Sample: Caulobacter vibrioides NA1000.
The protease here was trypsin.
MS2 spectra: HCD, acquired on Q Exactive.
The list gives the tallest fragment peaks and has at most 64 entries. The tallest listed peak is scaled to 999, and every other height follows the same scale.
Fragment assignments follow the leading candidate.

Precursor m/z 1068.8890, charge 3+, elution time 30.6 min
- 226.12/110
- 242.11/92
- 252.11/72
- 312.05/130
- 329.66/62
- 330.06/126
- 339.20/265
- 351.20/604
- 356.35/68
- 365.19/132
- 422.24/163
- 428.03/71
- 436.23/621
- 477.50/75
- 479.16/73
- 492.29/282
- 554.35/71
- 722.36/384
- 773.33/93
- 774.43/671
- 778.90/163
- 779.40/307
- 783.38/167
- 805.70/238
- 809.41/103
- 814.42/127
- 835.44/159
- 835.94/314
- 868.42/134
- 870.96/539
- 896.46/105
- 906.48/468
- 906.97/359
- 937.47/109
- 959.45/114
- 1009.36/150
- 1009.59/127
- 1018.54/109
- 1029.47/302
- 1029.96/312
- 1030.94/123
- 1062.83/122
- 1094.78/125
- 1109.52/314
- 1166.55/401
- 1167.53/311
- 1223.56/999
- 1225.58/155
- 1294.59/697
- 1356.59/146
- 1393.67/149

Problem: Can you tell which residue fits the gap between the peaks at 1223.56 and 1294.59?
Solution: A residue mass of 71.04, that of alanine (A), matches the observed gap of 71.03.

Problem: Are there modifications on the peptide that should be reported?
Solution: No modifications to list.

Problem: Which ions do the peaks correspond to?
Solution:
y3 +FGK: 351.20
y4 +A: 422.24
y8: 809.41
y9 +Q: 937.47
y11 +GD: 1109.52
y12 +G: 1166.55
y13 +G: 1223.56
y14 +A: 1294.59
y15 +V: 1393.67
b2 +NH: 252.11
b3 +L: 365.19
b4 +A: 436.23
b7 +PQI: 774.43
b14++: 722.36
b15++ +L: 778.90
b16++ +L: 835.44
b17++ +A: 870.96
b18++ +A: 906.48
internal PQ: 226.12
internal PQI: 339.20
b16++ isotope: 835.94

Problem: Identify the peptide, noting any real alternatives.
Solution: NHLAPQIPTPSASELLAAVAGGGDQSTQAAFGK
Match confidence: high

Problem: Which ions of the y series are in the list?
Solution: y3, y4, y8, y9, y11, y12, y13, y14 and y15.

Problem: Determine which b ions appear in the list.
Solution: b2, b3, b4, b7, b14, b15, b16, b17 and b18.

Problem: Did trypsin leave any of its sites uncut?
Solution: No missed cleavages.

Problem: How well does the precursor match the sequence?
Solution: The computed m/z is 1068.8810; the error is therefore +7.5 ppm.